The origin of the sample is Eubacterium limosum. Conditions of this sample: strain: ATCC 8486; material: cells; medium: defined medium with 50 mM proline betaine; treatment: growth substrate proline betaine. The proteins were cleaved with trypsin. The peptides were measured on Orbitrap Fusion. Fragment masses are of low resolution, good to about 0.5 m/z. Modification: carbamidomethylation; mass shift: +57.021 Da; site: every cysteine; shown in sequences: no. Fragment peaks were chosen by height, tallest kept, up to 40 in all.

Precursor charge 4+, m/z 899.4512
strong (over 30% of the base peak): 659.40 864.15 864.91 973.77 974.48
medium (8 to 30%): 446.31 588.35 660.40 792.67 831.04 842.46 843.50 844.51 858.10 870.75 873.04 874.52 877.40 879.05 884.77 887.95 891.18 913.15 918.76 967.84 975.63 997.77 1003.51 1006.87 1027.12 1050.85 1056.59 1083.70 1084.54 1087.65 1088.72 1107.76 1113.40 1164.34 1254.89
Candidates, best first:
1) IAGEFADHIIVTSDNPASEDPQSIIDTVAAAVAEK	0.60
Precursor neutral mass: 3593.776 Da
Ion assignments:
446.31	y4
588.35	y6
659.40	y7
660.40	y7 isotope
792.67	b15^2+
842.46	y9-NH3
879.05	y17^2+
974.48	y10
975.63	y10 isotope
1006.87	y20^2+
1087.65	y11
1254.89	b24^2+